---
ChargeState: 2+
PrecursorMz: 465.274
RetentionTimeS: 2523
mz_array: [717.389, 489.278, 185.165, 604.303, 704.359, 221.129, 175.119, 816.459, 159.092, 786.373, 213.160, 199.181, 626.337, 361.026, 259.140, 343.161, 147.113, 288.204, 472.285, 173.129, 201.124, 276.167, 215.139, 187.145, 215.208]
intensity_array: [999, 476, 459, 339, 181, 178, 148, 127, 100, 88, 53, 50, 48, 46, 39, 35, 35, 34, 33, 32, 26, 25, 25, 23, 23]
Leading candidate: LVIDNVTR 99%
Elemental formula: C40H72N12O13
Share of listed intensity explained: 76%
Bonds covered: 6 of 7
Peptide ends: one end was not made by the enzyme
Stretches of unproven order: N5-V6
Marked peaks: {"175.119": "y1", "276.167": "y2", "489.278": "y4", "604.303": "y5", "717.389": "y6", "816.459": "y7", "213.160": "b2", "259.140": "y2-NH3", "185.165": "a2", "173.129": "int. VT-CO", "201.124": "int. VT", "343.161": "int. IDN"}

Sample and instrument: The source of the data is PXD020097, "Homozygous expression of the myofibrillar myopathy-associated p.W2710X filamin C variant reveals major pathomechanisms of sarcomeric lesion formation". Origin (species): Mus musculus. Sample conditions: material: soleus muscle fiber sarcoplasm, laser-microdissected; extract: tryptic digest. Proteins were digested with trypsin. Acquired on Q Exactive.